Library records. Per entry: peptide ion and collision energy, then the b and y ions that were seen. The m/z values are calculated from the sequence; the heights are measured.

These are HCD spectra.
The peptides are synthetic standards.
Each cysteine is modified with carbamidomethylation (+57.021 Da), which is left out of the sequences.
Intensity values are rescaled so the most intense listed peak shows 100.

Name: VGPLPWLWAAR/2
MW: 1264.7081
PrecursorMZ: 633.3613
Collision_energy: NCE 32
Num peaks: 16
157.097 1 b2
175.119 2 y1
254.150 18 b3
317.193 2 y3
367.234 3 b4
450.248 28 y7(2+)
503.272 7 y4
506.790 1 y8(2+)
555.316 2 y9(2+)
583.827 1 y10(2+)
616.357 9 y5
802.436 7 y6
899.489 100 y7
1012.573 5 y8
1109.625 3 y9
1166.647 4 y10

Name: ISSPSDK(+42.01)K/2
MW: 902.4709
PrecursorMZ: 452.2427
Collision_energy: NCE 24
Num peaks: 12
147.113 3 y1
201.123 46 b2
288.155 4 b3
308.669 31 y5(2+)
317.218 17 y2
352.185 56 y6(2+)
395.701 3 y7(2+)
432.245 3 y3
519.277 13 y4
616.330 85 y5
703.362 100 y6
790.394 97 y7

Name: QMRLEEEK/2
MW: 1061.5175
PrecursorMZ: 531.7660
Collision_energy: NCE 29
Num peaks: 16
147.113 53 y1
260.106 1 b2
276.155 57 y2
394.192 3 b6(2+)
402.217 1 y6(2+)
405.198 12 y3
416.207 6 b3
458.713 9 b7(2+)
467.737 4 y7(2+)
529.292 3 b4
534.241 5 y4
647.325 5 y5
658.334 25 b5
787.377 100 b6
803.426 5 y6
916.419 71 b7

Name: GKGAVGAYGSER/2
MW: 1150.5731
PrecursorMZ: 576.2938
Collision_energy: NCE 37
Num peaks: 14
175.119 18 y1
186.124 28 b2
243.145 6 b3
314.182 13 b4
391.194 2 y3
413.251 7 b5
448.215 8 y4
547.783 5 y11(2+)
611.278 17 y5
682.315 14 y6
739.337 98 y7
838.405 51 y8
909.442 22 y9
966.464 100 y10

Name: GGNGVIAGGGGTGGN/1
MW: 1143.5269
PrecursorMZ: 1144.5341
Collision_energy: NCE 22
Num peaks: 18
385.183 5 b5
462.194 3 y6
498.267 4 b6
519.216 13 y7
569.304 13 b7
576.237 82 y8
626.326 12 b8
647.274 100 y9
683.347 14 b9
740.369 11 b10
760.358 53 y10
797.390 14 b11
859.427 4 y11
898.438 26 b12
916.448 12 y12
955.459 12 b13
1012.481 21 b14
1030.491 6 y13

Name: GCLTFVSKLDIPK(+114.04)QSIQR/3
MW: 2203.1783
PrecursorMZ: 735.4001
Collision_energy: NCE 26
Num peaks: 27
175.119 4 y1
218.059 36 b2
303.178 2 y2
331.143 14 b3
432.191 10 b4
485.775 100 y7(2+)
503.294 8 y4
542.317 14 y8(2+)
617.829 2 b11(2+)
631.352 11 y5
678.328 10 b6
720.420 4 y11(2+)
763.936 30 y12(2+)
787.424 3 b13(2+)
813.470 31 y13(2+)
873.490 5 y6
887.005 54 y14(2+)
893.455 3 b8
937.528 75 y15(2+)
970.543 64 y7
994.070 36 y16(2+)
1083.627 7 y8
1121.566 19 b10
1198.654 9 y9
1234.650 19 b11
1311.738 5 y10
1526.865 2 y12